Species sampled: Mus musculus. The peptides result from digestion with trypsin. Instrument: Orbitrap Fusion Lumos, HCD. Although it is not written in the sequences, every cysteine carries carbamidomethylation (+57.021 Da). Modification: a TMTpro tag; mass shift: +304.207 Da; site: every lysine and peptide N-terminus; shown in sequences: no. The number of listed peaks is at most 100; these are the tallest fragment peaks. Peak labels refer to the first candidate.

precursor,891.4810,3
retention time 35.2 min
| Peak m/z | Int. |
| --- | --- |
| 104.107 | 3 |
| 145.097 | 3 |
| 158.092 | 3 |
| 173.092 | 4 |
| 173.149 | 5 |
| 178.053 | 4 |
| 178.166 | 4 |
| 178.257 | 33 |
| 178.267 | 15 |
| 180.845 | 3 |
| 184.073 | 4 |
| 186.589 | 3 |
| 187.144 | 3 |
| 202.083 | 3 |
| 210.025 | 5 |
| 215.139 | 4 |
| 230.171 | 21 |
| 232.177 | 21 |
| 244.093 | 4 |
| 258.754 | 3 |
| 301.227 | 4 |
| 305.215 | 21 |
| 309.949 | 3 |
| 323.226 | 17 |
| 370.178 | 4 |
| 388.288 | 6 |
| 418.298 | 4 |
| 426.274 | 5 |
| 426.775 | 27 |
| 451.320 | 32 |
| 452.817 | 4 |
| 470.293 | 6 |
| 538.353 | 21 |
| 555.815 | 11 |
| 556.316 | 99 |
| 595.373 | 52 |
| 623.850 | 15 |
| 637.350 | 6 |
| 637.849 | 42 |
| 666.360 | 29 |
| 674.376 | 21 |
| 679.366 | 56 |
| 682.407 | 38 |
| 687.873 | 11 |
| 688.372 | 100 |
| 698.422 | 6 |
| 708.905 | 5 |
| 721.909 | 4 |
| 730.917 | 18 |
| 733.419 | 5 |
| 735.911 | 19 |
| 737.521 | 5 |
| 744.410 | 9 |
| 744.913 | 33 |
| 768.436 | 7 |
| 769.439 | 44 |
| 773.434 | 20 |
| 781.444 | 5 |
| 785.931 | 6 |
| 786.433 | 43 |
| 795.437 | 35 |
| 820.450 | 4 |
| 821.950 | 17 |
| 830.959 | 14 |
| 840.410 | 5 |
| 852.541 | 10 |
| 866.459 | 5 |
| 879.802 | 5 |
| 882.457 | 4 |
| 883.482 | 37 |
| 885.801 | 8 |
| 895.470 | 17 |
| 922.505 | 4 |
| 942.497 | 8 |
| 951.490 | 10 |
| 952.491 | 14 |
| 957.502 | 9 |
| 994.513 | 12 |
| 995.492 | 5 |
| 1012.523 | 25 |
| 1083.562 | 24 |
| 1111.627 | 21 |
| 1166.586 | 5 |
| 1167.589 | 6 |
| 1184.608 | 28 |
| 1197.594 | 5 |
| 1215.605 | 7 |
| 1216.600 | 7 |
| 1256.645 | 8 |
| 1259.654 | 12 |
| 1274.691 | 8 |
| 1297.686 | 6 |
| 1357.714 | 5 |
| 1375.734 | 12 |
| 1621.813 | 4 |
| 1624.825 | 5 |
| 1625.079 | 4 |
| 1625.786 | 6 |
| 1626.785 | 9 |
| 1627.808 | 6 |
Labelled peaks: 451.320 is y1+ +K, 538.353 is y2+ +S, 595.373 is y3+ +G, 682.407 is y4+ +S, 769.439 is y5+ +S, 883.482 is y6+ +N, 1012.523 is y7+ +E, 1083.562 is y8+ +A, 1184.608 is y9+ +T, 1297.686 is y10+ +I, 737.521 is b1+ +K, 852.541 is b2+ +D, 426.775 is b2++, 470.293 is b3++ +S, 1111.627 is b5+ +GD, 556.316 is b5++, 1274.691 is b6+ +Y, 637.849 is b6++, 1375.734 is b7+ +T, 688.372 is b7++, 744.913 is b8++ +I, 795.437 is b9++ +T, 830.959 is b10++ +A, 895.470 is b11++ +E, 952.491 is b12++ +N, 866.459 is y6-NH3+, 994.513 is y7-H2O+, 995.492 is y7-NH3+, 1167.589 is y9-NH3+, 1357.714 is b7-H2O+, 679.366 is b7-H2O++, 735.911 is b8-H2O++, 786.433 is b9-H2O++, 821.950 is b10-H2O++, 885.801 is p-NH3+++, 145.097 is internal TA-CO, 173.092 is internal TA, 184.073 is internal NS-H2O, 187.144 is internal TI-CO, 202.083 is internal NS, 215.139 is internal TI, 244.093 is internal EN, 305.215 is tag ion
Match: KDSGDYTITAENSSGSK
Estimated probability: 99%
Close rivals: -
Chemical formula: C95[13C]21H189N23[15N]6O41 | Calculated monoisotopic mass: 2671.4122 Da | Bonds covered: 15 of 16 | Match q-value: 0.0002 | Protein: Titin (Ttn, A2ASS6) | Residues: 21150-21166 | Residues whose order the peaks leave open: G4-D5